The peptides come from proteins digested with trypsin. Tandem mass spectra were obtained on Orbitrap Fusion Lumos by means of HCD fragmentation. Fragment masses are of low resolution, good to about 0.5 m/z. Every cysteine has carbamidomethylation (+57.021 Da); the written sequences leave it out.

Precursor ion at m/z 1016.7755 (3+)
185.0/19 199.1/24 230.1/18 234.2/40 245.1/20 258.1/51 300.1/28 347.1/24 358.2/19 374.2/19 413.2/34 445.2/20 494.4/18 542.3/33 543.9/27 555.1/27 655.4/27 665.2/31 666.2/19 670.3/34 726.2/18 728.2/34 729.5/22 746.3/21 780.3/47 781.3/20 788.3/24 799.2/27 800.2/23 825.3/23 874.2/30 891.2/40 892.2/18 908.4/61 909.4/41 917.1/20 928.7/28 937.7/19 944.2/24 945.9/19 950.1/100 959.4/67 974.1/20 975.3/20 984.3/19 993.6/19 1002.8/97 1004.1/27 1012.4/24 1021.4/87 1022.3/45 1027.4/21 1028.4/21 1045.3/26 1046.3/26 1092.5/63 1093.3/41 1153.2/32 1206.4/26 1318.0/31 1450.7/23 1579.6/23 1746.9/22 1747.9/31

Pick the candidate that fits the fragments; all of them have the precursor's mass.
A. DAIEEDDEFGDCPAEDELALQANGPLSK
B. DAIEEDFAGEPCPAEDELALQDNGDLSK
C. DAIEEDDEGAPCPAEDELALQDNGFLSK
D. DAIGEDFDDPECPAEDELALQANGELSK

C
The counts of b and y ions that match are 5 for A, 6 for B, 17 for C and 5 for D.

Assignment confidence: confident
Explained peaks:
y2 234.2
b3 300.1
y3 347.1
y4 494.4
y6 665.2
y7 780.3
y7 M+1 781.3
b7 788.3
y15^2+ 825.3
y16^2+ 874.2
y8 908.4
y8 M+1 909.4
b8 917.1
b9 974.1
y18-H2O^2+ 993.6
y18^2+ 1002.8
y9 1021.4
y9 M+1 1022.3
b10 1045.3
y10 1092.5
y10 M+1 1093.3
y16 1746.9